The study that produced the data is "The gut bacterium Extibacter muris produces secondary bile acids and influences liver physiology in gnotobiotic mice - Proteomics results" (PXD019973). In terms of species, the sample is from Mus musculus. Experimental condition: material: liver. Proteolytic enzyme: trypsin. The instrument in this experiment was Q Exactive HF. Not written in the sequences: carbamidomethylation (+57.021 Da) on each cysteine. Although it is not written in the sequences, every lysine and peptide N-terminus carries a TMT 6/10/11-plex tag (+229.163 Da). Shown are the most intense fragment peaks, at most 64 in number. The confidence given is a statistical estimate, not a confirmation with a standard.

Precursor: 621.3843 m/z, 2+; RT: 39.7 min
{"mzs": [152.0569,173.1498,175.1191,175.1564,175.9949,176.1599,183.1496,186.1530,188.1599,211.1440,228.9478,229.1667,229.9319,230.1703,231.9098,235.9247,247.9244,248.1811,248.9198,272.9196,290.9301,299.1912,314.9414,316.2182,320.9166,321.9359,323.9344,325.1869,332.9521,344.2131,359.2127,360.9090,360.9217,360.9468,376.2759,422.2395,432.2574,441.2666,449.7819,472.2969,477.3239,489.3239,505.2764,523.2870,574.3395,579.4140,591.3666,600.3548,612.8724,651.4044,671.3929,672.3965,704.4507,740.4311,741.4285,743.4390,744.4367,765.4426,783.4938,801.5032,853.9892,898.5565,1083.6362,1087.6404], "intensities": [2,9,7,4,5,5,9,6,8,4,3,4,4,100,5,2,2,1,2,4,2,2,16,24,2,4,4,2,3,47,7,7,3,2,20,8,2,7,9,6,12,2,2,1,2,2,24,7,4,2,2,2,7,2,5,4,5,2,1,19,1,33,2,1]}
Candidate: NPPINTK, probability 99%
Modifications: only the fixed ones | Elemental formula: C50[13C]8H98N12[15N]2O15 | Theoretical neutral mass: 1240.7545 Da | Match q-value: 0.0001 | Source protein: Actin-related protein 2/3 complex subunit 5 (Arpc5, Q9CPW4) | Position in protein: 61-67 | Organism: Mus musculus | Residues whose order the peaks leave open: none
Peak identities:
ion	m/z
internal PI-CO	183.1496
internal PI	211.1440
tag ion	230.1703
a_1	316.2182
internal PIN	325.1869
b_1	344.2131
y_1	376.2759
internal PPIN	422.2395
b_2	441.2666
y_6^2+	449.7819
y_2	477.3239
internal PPINT	523.2870
y_3-NH3	574.3395
y_3	591.3666
precursor-NH3^2+	612.8724
b_4	651.4044
y_4	704.4507
b_5	765.4426
y_5-H2O	783.4938
y_5	801.5032
y_6	898.5565